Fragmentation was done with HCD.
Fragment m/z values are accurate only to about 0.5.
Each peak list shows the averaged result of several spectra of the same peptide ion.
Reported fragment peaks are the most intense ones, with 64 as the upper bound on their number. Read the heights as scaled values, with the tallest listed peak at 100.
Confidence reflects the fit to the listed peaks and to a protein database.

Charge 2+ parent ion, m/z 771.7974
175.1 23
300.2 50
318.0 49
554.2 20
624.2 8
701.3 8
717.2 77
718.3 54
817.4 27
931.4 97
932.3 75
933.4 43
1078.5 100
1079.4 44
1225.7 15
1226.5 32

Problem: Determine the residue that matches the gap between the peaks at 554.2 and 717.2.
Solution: Difference 163.0, in line with tyrosine (Y) (residue mass 163.1).

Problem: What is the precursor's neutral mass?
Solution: Neutral mass: 1541.580 Da; formula: (m/z − 1.00728) × 2.

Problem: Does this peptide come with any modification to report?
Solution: Yes, the peptide has methylthio (MMTS) blocking on C11.

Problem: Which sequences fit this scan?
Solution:
- DDSFFDVYTEC(mmts)R: 99%

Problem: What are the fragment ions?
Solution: y1 at 175.1, b3-H2O at 300.2, b3 at 318.0, y4 at 554.2, y5 at 717.2, y7 at 931.4, y8 at 1078.5, y8 isotope at 1079.4, y9 at 1225.7

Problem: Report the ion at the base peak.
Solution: The identity of the m/z 1078.5 peak is y8: the last 8 residues (FDVYTECR), charge 1+.

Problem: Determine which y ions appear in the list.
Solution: y1, y4, y5, y7, y8 and y9.